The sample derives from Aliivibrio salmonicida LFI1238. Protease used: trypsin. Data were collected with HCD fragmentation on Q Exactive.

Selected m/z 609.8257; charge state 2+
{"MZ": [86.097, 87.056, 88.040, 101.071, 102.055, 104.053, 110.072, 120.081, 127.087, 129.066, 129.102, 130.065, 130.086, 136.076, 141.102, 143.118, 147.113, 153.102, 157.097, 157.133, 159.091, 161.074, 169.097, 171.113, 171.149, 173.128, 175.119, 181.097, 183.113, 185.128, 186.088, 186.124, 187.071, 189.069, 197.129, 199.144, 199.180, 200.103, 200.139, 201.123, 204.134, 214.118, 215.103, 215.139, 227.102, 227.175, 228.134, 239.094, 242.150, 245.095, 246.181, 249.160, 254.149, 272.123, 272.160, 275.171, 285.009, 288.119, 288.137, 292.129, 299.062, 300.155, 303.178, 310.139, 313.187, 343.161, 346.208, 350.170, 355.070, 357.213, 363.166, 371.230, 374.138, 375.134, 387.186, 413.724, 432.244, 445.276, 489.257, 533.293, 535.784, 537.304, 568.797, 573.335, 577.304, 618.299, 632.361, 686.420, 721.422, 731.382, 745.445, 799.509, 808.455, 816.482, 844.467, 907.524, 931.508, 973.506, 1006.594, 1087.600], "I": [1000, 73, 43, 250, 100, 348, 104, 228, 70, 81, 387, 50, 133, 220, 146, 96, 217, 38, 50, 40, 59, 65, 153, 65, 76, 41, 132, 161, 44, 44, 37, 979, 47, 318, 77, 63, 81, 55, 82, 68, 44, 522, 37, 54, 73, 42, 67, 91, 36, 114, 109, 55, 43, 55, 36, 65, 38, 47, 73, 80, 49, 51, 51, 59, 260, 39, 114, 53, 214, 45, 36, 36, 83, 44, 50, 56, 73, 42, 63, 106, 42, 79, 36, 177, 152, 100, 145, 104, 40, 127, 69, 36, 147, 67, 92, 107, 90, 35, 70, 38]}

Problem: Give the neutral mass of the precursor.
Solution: Mass (neutral) 1217.637 Da, computed as (m/z − 1.00728) × 2.

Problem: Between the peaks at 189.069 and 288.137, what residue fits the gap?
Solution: A difference of 99.068 is observed; it matches valine (V), residue mass 99.068.

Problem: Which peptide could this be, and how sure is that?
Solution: MGVDAIVTGEVK
Assignment confidence: 99%
Other contenders: none close

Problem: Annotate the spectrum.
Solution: immonium L/I 86.097, y1-H2O 129.102, immonium M 104.053, b2 189.069, y1 147.113, y6 632.361, y1-NH3 130.086, y2 246.181, y5 533.293, immonium E 102.055, y9 931.508, b3 288.137, y4 432.244, y7 745.445, y8 816.482, a2 161.074, GVD internal 272.123, DAI internal 300.155, VTGE internal 387.186, TGE internal 288.119, y3-H2O 357.213, immonium D 88.040, y11-NH3++ 535.784, GVDA internal 343.161, y11 1087.600, IVTG internal 371.230
Probably mixed in: NVVVSLAYQVK [z=2] - b2 214.118, b3 313.187, y4 537.304, y6 721.422, y7 808.455, y8 907.524, y9 1006.594